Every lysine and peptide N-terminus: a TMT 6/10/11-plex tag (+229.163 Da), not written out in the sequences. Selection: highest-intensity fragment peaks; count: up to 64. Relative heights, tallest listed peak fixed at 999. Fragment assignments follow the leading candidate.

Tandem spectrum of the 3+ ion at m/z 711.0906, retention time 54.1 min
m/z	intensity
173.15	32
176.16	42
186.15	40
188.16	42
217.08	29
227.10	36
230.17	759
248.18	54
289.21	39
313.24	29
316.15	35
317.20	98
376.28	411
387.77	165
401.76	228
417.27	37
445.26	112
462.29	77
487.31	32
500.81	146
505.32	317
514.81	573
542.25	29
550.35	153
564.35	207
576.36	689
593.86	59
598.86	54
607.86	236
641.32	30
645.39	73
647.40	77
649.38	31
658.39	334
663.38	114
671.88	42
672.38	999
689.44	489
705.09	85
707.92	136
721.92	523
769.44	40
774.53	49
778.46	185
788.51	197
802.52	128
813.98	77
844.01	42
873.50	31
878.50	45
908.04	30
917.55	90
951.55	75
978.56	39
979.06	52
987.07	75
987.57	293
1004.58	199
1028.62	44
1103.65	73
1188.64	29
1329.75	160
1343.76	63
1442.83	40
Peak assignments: int. SE 217.08, int. PE 227.10, cleaved tag 230.17, a1 289.21, int. EVS 316.15, b1 317.20, y1 376.28, b3 2+ 401.76, a2 417.27, b2 445.26, y2-H2O 487.31, y2 505.32, b5 2+ 514.81, int. PEVSE 542.25, b6 2+ 564.35, y3 576.36, b7-H2O 2+ 598.86, b7 2+ 607.86, int. PEVSEV 641.32, b8-H2O 2+ 663.38, b8 2+ 672.38, y4 689.44, prec-H2O 3+ 705.09, b9 2+ 721.92, a3 774.53, b10 2+ 778.46, y5 788.51, b3 802.52, b11 2+ 813.98, y11 2+ 844.01, b12 2+ 878.50, y12 2+ 908.04, y6 917.55, y7 1004.58, b5 1028.62, y8 1103.65, y10 1329.75, b8 1343.76, b9 1442.83
Likeliest peptide: SQKPEVSEVIAEK
P(correct): 99%
Elemental formula: C86[13C]12H166N19[15N]3O29
Matched intensity: 78%
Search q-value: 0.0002
From protein: Stretchin-Mlck, isoform U (Strn-Mlck, A0A0B4KG35)
Organism: Drosophila melanogaster
Neutral mass: 2130.250 Da

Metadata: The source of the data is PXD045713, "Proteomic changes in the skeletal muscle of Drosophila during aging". Sample: Drosophila melanogaster. The study asks how the skeletal muscle proteome of Drosophila changes with age, as part of work on the ubiquitin-conjugating enzyme UBE2D/eff in proteostasis. Thoraces from young (1-week) and old (8-week) male w1118 flies (5 biological replicates each) were TMT-labelled, pooled and fractionated, so every run holds all samples. Sample conditions: run type: fraction series; strain: w1118; material: thorax (skeletal muscle), male; mixed conditions: age 1 week and 8 weeks; fraction: 15. Enzyme: trypsin. Run on Orbitrap Fusion, fragmented with HCD.